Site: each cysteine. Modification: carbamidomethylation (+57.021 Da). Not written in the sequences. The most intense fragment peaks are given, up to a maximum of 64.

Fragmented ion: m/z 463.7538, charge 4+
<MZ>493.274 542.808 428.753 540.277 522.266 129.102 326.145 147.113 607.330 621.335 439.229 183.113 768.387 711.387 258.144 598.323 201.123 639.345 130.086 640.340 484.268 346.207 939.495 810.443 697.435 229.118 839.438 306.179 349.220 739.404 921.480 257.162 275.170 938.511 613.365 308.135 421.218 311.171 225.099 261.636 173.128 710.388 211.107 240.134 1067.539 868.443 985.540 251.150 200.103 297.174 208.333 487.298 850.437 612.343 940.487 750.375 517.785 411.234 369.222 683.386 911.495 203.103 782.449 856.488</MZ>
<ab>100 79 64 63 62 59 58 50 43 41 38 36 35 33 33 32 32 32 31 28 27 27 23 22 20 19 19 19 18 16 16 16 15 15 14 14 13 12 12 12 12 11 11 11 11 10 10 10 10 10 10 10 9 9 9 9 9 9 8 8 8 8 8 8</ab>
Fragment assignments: y1 = 147.113, y2 = 275.170, y3 = 346.207, y6 = 613.365, y7³⁺ = 257.162, y8²⁺ = 428.753, y9 = 985.540, y9²⁺ = 493.274, y10²⁺ = 542.808, y11²⁺ = 607.330, b3 = 326.145, b4 = 439.229, b5 = 540.277, b6 = 639.345, b7 = 768.387, y1-H2O = 129.102, y1-NH3 = 130.086, y2-NH3 = 258.144, y9-H2O²⁺ = 484.268, y11-H2O²⁺ = 598.323, b3-H2O = 308.135, b4-H2O = 421.218, b5-H2O = 522.266, b5-H2O²⁺ = 261.636, b6-H2O = 621.335, b6-H2O²⁺ = 311.171, b7-H2O = 750.375, a4 = 411.234, int TV-CO = 173.128, int TV-H2O = 183.113, int AQ = 200.103, int TV = 201.123, int VE-H2O = 211.107, int SH = 225.099, int VE = 229.118, int HI = 251.150
Best hit: TSHITVEVESRPAVAQK (confident)
PTMs: none | Chemical formula: C79H134N24O27 | Theoretical neutral mass: 1850.9850 Da | Precursor error: +0.6 ppm | Intensity explained: 75% | Bonds covered: 12 of 16 | Protein: Large ribosomal subunit protein uL22 (rplV, A0A9R0U636) | Protein's organism: Amycolatopsis mediterranei

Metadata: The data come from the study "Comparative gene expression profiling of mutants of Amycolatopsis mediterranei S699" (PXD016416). The material is from Amycolatopsis mediterranei S699. Sample details: material: cells. Proteins were cut into peptides with trypsin. The mass spectrometer was Q Exactive.